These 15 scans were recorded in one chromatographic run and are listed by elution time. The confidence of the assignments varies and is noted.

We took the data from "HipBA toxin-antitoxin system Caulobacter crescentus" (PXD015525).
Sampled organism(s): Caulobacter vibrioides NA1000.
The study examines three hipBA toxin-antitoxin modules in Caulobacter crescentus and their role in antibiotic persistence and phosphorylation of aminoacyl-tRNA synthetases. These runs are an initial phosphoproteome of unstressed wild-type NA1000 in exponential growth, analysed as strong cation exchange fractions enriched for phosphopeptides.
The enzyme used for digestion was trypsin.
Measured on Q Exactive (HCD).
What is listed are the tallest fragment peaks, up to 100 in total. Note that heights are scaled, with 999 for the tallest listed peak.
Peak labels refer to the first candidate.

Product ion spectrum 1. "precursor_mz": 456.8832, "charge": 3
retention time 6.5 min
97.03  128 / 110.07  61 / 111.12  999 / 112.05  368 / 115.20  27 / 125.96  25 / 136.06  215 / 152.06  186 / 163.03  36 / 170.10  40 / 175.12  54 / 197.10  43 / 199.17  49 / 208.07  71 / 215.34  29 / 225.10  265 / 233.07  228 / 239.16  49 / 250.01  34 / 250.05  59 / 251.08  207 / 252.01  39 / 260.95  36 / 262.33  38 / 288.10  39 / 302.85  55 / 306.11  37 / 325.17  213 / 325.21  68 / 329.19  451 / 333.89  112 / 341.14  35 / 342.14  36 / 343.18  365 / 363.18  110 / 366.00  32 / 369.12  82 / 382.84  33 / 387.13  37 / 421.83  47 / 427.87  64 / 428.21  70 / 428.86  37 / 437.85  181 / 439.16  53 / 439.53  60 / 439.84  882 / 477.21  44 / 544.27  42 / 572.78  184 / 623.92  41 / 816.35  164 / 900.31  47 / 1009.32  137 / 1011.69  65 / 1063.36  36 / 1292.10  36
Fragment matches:
175.12 → y1
329.19 → y3
544.27 → y10++
572.78 → y11++
427.87 → y12+++
225.10 → b2
197.10 → a2
110.07 → immonium H
428.21 → y12+++ 13C
Rank 1: SHGSTGNRQDPGR (confidence 0.65)

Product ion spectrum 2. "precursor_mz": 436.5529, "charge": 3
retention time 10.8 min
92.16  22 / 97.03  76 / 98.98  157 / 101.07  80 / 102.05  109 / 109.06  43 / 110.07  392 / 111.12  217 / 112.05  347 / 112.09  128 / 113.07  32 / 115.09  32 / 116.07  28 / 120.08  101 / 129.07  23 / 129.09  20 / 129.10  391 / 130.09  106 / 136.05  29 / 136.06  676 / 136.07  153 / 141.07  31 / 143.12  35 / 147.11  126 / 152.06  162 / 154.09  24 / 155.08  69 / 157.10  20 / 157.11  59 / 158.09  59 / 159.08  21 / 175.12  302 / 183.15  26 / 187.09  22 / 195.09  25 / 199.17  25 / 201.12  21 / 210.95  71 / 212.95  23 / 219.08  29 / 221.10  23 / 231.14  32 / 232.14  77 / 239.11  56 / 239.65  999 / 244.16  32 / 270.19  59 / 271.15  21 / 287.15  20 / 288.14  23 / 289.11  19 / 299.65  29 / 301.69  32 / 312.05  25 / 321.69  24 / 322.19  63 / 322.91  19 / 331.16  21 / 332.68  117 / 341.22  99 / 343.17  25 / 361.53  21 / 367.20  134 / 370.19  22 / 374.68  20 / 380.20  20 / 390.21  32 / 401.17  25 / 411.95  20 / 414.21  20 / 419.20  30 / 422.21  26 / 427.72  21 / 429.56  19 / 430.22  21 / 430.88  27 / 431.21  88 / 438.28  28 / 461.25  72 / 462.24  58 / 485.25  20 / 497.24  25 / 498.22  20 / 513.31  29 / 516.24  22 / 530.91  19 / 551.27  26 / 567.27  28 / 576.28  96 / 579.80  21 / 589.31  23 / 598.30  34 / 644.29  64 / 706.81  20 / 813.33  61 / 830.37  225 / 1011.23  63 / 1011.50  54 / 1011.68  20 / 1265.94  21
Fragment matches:
175.12 → y1
239.65 → y3++
332.68 → y5++
576.28 → y9++
414.21 → b3
644.29 → b5
830.37 → b7
567.27 → b9++
157.11 → y1-H2O
158.09 → y1-NH3
231.14 → y3-NH3++
497.24 → b4-H2O
813.33 → b7-NH3
430.88 → p-NH3+++
101.07 → immonium Q
102.05 → immonium E
112.09 → immonium R-NH3
120.08 → immonium F
Rank 1: REQTEADFRR (confidence 0.45)

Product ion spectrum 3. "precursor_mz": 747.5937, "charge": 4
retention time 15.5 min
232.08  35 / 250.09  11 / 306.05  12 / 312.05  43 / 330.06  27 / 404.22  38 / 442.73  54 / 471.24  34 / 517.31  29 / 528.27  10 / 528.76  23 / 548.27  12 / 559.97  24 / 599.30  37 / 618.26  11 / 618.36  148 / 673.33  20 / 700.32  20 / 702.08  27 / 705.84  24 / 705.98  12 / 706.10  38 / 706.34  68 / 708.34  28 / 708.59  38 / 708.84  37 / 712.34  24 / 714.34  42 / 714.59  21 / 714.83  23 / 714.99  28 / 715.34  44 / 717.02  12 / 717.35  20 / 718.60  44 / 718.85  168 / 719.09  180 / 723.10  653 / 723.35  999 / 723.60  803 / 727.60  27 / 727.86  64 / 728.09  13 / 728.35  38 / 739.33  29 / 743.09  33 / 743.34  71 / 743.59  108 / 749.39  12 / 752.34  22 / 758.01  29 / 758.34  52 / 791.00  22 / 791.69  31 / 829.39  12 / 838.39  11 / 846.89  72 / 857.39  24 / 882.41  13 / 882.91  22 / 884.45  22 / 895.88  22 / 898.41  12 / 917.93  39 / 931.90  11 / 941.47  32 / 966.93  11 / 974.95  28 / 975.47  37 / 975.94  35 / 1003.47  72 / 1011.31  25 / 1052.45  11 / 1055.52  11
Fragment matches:
404.22 → y4
517.31 → y5
618.36 → y6
884.45 → y8
442.73 → y8++
941.47 → y9
471.24 → y9++
1055.52 → y10
528.27 → y10++
599.30 → y12++
717.02 → y21+++
705.84 → y27++++
895.88 → b16++
966.93 → b18++
1052.45 → b20++
548.27 → b10-H3PO4++
846.89 → b16-H3PO4++
882.41 → b17-H3PO4++
917.93 → b18-H3PO4++
974.95 → b19-H3PO4++
1003.47 → b20-H3PO4++
723.10 → p-H3PO4++++
743.09 → p-H2O++++
743.34 → p-NH3++++
717.35 → y21+++ 13C
723.35 → p-H3PO4++++ 13C
723.60 → p-H3PO4++++ 13C2
743.59 → p-NH3++++ 13C
882.91 → b17-H3PO4++ 13C
Rank 1: S[+79.9663]MNNVGRPTRPEAANDAANGHETLTGAR (confidence 0.75); alternatively SMNNVGRPT[+79.9663]RPEAANDAANGHETLTGAR (confidence 0.10)
The peaks do not settle the modification site.
Protein: Probable glycine dehydrogenase (decarboxylating) subunit 2 (gcvPB, A0A0H3CCC5)

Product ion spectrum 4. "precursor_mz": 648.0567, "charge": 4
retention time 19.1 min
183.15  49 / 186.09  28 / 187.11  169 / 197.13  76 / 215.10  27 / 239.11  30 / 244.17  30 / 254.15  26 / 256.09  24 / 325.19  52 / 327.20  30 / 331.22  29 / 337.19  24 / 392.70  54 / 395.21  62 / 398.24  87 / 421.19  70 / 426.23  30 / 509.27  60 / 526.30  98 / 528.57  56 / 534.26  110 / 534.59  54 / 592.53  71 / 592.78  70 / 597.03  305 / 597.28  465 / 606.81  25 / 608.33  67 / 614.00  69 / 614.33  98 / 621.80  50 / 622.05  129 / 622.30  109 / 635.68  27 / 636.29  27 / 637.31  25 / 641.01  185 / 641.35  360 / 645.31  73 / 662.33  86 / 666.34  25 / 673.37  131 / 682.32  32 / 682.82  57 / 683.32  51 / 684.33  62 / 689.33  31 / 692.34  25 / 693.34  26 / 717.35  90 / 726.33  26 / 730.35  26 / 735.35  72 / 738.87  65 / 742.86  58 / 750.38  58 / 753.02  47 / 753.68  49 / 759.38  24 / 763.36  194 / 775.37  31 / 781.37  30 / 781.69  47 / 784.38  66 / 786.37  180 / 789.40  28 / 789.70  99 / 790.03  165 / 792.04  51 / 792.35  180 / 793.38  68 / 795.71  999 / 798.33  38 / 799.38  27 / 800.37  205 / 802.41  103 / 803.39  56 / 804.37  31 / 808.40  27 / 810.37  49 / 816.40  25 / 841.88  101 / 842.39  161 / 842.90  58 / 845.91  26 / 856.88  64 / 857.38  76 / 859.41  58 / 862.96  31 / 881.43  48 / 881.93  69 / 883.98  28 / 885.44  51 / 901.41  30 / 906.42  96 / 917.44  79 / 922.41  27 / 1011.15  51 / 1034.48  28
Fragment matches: no ion series assigned
Rank 1: unidentified

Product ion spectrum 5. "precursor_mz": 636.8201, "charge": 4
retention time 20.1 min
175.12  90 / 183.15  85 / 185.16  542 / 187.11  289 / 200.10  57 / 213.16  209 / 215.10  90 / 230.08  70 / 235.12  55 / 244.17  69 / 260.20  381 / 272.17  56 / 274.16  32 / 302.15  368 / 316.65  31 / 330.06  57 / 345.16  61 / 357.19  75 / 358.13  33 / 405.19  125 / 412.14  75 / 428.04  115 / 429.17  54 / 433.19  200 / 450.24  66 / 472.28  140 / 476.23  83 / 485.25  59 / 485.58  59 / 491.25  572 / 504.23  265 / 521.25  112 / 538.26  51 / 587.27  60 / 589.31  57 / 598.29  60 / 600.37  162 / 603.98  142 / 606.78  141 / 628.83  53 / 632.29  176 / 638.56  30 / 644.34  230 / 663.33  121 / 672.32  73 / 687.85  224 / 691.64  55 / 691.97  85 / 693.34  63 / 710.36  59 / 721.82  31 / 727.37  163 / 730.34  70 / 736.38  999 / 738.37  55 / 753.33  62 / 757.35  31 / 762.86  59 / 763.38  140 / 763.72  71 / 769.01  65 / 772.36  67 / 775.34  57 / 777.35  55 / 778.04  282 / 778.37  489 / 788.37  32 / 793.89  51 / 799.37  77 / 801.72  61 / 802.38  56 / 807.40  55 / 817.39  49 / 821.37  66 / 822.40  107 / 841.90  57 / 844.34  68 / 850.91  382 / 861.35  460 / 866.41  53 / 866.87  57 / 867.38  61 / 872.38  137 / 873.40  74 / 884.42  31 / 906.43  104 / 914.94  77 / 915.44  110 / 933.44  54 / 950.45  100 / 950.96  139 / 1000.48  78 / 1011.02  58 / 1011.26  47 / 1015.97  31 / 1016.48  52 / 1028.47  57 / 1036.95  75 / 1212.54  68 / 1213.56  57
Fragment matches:
260.20 → y2
472.28 → y4
600.37 → y5
644.34 → y13++
687.85 → y14++
736.38 → y15++
491.25 → y15+++
793.89 → y16++
822.40 → y17++
850.91 → y18++
914.94 → y19++
778.04 → y24+++
213.16 → b2
727.37 → y15-H2O++
841.90 → y18-H2O++
884.42 → b9-NH3
906.43 → b20-H2O++
1028.47 → b22-NH3++
185.16 → a2
200.10 → internal AQ
230.08 → internal GGD
302.15 → internal PGF
358.13 → internal QGGD
433.19 → internal PGFM
504.23 → internal PGFMA
632.29 → internal PGFMAQ
778.37 → y24+++ 13C
915.44 → y19++ 13C
Rank 1: VIPGFMAQGGDPSGTGRGGSDKPDLK (confidence 0.99)
Molecular formula: C108H174N32O37S | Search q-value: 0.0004 | Protein: Peptidyl-prolyl cis-trans isomerase (CCNA_01655, A0A0H3C7Y1)

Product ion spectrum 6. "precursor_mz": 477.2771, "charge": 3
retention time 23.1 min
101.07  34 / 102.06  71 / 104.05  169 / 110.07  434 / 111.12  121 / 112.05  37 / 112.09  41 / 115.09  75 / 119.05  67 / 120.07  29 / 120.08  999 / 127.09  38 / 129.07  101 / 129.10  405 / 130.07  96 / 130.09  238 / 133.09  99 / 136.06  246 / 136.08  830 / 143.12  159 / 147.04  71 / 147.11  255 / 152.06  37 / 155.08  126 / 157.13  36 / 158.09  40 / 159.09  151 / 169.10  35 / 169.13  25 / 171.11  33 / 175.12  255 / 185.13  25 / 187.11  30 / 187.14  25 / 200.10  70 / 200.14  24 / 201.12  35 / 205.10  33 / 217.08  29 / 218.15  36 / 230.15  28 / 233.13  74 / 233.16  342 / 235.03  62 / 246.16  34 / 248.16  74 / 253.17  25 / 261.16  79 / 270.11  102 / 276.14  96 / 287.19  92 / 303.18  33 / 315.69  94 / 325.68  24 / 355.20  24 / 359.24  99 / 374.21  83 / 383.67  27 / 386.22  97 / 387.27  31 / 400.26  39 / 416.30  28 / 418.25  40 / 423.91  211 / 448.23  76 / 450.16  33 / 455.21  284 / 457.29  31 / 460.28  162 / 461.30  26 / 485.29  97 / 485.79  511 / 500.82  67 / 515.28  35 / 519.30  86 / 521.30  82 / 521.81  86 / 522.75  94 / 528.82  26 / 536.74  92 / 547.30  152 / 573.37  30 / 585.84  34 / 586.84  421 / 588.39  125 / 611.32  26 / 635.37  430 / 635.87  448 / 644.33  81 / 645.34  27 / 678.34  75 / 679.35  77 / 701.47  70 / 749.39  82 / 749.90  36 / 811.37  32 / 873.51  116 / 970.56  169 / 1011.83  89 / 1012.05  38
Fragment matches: no ion series assigned
Rank 1: not identified

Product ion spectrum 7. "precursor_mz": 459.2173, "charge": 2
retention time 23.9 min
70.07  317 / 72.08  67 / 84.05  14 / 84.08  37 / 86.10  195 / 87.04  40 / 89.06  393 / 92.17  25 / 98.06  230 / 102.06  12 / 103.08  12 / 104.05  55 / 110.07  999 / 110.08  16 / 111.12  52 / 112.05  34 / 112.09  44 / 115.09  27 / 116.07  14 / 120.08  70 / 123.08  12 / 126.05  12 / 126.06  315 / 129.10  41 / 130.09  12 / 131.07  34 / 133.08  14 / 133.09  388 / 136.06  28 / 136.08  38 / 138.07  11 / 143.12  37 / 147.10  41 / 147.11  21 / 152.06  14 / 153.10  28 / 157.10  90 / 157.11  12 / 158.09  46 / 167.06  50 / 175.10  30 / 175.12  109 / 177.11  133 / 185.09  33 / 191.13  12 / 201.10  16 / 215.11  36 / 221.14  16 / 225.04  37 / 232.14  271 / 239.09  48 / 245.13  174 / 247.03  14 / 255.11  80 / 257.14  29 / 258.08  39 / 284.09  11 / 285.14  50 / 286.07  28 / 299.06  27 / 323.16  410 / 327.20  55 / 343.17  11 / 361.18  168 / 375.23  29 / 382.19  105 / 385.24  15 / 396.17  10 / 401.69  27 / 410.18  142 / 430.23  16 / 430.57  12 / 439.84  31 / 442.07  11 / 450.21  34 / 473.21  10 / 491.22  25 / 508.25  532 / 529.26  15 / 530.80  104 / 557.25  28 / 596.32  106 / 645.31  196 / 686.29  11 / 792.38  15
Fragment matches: no ion series assigned
Rank 1: unassigned

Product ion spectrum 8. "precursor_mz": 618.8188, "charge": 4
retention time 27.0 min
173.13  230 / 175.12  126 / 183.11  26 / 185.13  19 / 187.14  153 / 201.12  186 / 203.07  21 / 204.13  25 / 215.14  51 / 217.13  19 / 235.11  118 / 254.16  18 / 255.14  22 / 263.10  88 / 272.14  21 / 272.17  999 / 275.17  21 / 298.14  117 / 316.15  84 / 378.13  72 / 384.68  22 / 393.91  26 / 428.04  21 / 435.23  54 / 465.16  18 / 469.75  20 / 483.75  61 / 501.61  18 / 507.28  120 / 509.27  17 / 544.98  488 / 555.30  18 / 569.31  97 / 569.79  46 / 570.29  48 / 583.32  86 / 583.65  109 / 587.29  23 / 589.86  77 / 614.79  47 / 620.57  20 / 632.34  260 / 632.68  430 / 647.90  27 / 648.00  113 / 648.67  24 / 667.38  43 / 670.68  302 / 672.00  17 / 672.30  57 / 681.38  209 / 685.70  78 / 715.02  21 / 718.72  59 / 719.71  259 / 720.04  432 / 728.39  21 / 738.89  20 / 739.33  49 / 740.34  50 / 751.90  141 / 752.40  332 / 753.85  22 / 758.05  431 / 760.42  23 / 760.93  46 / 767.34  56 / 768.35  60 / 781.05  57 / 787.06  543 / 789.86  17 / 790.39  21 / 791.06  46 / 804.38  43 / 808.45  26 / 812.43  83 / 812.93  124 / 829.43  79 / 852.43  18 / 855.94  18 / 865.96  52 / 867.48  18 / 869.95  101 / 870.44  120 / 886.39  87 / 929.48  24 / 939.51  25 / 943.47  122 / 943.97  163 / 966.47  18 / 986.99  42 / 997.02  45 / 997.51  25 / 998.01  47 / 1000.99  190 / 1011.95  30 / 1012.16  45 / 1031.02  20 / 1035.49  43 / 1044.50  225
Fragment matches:
175.12 → y1
272.17 → y2
569.31 → y5
589.86 → y10++
760.42 → y13++
507.28 → y13+++
544.98 → y14+++
583.32 → y15+++
632.34 → y16+++
670.68 → y17+++
719.71 → y18+++
758.05 → y19+++
787.06 → y20+++
201.12 → b2
316.15 → b3
254.16 → y2-H2O
255.14 → y2-NH3
751.90 → y13-NH3++
808.45 → y14-NH3++
865.96 → y15-NH3++
183.11 → b2-H2O
298.14 → b3-H2O
943.47 → b16-H2O++
943.97 → b16-NH3++
173.13 → a2
185.13 → internal IA
203.07 → internal SD
235.11 → internal DF-CO
263.10 → internal DF
378.13 → internal DFD
465.16 → internal SDFD
632.68 → y16+++ 13C
720.04 → y18+++ 13C
Rank 1: LSDFDFDLPEDRIALRPAEPR (confidence 0.98)
Molecular formula: C110H170N30O35 | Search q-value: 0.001 | Protein: S-adenosylmethionine:tRNA ribosyltransferase-isomerase (queA, B8GVF3)

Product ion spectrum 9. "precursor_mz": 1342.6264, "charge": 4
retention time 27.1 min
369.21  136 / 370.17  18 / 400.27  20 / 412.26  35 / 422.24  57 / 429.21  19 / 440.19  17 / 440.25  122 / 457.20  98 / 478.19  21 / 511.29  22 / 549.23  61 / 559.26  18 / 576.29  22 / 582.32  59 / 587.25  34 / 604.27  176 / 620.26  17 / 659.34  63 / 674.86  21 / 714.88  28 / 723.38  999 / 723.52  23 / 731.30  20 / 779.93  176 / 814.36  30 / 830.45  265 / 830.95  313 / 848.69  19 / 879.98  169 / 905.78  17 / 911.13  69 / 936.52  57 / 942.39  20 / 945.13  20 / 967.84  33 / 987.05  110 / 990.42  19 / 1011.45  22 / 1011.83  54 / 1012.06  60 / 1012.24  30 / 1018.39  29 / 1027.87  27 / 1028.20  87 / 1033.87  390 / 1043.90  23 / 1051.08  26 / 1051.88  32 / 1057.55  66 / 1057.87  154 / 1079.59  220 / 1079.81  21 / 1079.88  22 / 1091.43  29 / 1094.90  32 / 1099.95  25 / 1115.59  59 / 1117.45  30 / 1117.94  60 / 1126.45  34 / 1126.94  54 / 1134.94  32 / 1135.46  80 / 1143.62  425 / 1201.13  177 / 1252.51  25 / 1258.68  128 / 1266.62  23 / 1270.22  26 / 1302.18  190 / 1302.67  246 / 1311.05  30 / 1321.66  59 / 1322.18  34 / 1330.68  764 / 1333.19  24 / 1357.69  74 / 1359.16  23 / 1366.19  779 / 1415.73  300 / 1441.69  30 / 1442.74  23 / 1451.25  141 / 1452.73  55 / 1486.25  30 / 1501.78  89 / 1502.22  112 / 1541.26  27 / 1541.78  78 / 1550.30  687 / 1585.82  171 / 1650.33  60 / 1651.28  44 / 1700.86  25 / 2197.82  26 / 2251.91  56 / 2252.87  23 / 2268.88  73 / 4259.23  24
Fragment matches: no ion series assigned
Rank 1: unidentified

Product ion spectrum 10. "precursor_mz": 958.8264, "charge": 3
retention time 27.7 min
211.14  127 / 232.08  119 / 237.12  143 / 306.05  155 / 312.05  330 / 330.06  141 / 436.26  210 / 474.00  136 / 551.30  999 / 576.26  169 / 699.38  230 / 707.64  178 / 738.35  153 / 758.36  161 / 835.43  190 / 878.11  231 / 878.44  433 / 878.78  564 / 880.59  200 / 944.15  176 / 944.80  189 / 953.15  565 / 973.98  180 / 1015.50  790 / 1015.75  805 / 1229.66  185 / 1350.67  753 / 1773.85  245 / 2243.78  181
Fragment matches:
436.26 → y7++
551.30 → y9++
973.98 → y18++
878.11 → y24+++
1229.66 → b11
1773.85 → b17
1350.67 → b25++
878.44 → b17-H2O++
953.15 → p-NH3+++
Rank 1: IEELSRLSETAGPGAFDTEIQALRDR (confidence 0.60)

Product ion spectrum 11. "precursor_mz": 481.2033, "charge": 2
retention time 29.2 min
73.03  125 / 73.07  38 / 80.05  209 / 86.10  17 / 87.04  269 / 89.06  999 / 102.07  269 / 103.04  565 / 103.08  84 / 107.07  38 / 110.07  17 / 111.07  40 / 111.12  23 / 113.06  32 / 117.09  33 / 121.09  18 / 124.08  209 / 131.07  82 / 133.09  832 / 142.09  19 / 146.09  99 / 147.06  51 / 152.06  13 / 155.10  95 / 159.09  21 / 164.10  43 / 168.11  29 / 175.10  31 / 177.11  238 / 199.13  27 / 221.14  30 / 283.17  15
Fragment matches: no ion series assigned
Rank 1: not identified

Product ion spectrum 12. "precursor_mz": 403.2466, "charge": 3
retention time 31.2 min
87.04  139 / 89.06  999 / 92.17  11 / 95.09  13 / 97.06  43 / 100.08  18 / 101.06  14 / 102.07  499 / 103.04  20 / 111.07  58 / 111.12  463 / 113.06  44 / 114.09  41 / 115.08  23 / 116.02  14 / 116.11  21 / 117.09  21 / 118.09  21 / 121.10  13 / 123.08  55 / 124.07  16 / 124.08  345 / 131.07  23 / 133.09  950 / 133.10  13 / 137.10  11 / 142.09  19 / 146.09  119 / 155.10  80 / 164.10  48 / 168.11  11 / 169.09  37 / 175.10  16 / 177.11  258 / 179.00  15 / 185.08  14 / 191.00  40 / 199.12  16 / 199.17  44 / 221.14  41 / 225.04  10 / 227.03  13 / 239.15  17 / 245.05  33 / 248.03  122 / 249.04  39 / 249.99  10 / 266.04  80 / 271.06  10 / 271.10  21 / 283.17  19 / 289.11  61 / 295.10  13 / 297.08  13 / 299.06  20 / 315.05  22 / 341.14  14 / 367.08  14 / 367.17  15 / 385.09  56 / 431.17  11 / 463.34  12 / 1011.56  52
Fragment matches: no ion series assigned
Rank 1: unidentified

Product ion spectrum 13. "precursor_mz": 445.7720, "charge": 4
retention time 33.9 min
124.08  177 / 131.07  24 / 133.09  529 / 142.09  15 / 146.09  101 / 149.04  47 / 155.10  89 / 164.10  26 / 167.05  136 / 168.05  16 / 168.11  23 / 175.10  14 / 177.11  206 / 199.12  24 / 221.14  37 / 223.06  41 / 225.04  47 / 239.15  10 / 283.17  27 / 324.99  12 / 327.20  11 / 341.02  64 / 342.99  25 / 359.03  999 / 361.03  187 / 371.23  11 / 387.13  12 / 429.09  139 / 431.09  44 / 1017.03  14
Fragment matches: no ion series assigned
Rank 1: none found

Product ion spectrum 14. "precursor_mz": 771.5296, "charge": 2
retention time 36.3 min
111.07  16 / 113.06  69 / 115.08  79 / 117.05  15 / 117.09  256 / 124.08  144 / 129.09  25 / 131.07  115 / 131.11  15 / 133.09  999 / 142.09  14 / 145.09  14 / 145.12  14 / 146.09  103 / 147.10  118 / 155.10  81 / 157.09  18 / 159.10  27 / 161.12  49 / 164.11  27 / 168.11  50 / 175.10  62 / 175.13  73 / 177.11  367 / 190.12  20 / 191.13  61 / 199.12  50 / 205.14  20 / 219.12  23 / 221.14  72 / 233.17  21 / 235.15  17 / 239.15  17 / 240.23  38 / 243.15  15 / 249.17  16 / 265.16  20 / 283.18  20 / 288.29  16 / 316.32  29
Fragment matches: no ion series assigned
Rank 1: none found

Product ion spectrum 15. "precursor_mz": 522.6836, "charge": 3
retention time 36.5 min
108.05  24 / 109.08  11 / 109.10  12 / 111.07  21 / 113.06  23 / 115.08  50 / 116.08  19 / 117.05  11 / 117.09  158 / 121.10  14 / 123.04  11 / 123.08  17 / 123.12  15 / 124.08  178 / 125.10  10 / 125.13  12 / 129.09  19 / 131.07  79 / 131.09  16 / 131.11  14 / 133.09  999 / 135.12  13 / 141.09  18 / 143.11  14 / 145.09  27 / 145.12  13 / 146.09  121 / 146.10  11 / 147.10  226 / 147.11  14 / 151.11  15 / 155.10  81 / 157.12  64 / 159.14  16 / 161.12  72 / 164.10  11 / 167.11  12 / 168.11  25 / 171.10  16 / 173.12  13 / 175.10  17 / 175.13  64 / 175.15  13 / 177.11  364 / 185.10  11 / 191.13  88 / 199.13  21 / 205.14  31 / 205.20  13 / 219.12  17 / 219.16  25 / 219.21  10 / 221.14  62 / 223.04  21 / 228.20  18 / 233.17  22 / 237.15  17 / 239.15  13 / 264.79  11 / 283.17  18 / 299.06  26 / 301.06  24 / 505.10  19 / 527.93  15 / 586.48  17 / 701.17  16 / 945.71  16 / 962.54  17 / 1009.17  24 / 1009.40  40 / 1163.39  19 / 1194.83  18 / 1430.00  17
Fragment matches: no ion series assigned
Rank 1: unknown